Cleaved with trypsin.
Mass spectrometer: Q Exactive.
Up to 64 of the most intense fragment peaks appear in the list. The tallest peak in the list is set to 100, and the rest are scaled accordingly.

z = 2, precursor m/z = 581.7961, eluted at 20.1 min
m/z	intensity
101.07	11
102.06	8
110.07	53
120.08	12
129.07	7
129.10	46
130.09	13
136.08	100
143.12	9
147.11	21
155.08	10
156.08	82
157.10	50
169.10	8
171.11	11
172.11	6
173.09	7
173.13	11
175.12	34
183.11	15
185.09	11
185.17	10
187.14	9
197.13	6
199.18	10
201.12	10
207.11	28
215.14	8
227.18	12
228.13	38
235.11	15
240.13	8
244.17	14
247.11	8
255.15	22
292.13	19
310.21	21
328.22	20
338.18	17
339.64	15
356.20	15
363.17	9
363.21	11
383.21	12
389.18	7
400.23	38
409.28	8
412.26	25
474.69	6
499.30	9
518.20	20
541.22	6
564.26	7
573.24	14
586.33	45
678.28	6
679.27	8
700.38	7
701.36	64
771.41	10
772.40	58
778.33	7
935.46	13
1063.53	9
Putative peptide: VGAYAN(+0.98)SVPAGR
Est. probability: 0.99
Calculated monoisotopic mass: 1161.5778 Da; Precursor mass error: -0.2 ppm; Cleavages seen: 8 of 11; Observed mass: 1161.578 Da; Residues whose order the peaks leave open: V1-G2, P9-G11
Assignments: y1 175.12, y4 400.23, y5 499.30, y6 586.33, y7 701.36, y8 772.40, y9 935.46, b2 157.10, b3 228.13, y4-NH3 383.21, a2 129.10, internal-GA-CO 101.07, internal-GA 129.07, internal-PA 169.10, internal-VP 197.13, internal-AY-CO 207.11, internal-AY 235.11, internal-GAY 292.13, internal-GAYA 363.17, imm(Y) 136.08